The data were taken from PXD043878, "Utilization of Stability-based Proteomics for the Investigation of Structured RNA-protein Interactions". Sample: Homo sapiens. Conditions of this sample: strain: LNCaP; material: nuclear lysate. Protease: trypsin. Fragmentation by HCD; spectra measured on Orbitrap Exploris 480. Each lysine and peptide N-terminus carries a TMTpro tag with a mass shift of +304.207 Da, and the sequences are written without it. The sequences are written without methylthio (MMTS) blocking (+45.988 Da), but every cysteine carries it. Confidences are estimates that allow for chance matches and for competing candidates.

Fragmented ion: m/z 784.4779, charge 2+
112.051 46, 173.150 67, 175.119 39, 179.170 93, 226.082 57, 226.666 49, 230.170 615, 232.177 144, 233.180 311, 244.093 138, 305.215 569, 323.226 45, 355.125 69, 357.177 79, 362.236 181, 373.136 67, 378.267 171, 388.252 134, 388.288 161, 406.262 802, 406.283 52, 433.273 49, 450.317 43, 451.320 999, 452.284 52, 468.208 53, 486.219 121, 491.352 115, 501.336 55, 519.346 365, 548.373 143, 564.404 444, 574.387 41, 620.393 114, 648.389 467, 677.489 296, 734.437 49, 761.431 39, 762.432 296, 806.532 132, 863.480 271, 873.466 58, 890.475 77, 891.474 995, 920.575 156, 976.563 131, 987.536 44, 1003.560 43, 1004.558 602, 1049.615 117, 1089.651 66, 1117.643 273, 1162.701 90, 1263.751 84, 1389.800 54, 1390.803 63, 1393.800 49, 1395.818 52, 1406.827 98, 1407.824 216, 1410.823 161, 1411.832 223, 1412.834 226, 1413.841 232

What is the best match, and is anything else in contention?
TIENELIK [99%]

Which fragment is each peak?
mz,ion
451.320,y1+
564.404,y2+
677.489,y3+
806.532,y4+
920.575,y5+
1049.615,y6+
1162.701,y7+
406.262,b1+
519.346,b2+
648.389,b3+
762.432,b4+
891.474,b5+
1004.558,b6+
1117.643,b7+
501.336,b2-H2O+
873.466,b5-H2O+
987.536,b6-NH3+
378.267,a1+
491.352,a2+
620.393,a3+
734.437,a4+
863.480,a5+
976.563,a6+
1089.651,a7+
226.082,int EN-H2O
244.093,int EN
355.125,int ENE-H2O
357.177,int IEN
373.136,int ENE
486.219,int IENE
305.215,cleaved tag

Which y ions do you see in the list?
y1, y2, y3, y4, y5, y6 and y7.

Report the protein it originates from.
Mesencephalic astrocyte-derived neurotrophic factor (MANF, P55145), residues 55 to 62.

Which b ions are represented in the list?
b1, b2, b3, b4, b5, b6 and b7.

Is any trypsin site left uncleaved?
Count: 0.